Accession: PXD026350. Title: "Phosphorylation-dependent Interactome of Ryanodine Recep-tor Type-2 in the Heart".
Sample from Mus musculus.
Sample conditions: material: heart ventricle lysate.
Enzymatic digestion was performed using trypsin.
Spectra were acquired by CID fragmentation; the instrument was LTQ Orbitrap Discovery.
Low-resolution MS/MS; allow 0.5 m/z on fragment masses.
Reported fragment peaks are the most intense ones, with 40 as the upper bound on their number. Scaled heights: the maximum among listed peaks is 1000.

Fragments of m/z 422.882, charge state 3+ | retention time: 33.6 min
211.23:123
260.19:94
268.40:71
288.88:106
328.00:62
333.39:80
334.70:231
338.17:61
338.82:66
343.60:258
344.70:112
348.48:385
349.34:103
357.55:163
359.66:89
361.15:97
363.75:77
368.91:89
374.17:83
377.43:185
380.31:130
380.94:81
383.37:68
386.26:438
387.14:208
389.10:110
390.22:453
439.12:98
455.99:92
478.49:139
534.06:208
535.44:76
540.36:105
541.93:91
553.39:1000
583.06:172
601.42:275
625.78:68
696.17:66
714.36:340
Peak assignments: 377.43 y6++, 390.22 y3, 439.12 b7++, 535.44 y4-H2O, 553.39 y4, 601.42 b5, 714.36 b6
Sequence: HNVYSIYNTR [fairly confident]
Theoretical neutral mass: 1265.6153 Da | Bond coverage: 4 of 9 | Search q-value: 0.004 | Organism: Mus musculus | Neutral mass: 1265.624 Da | Stretches of unproven order: H1-Y4, N8-R10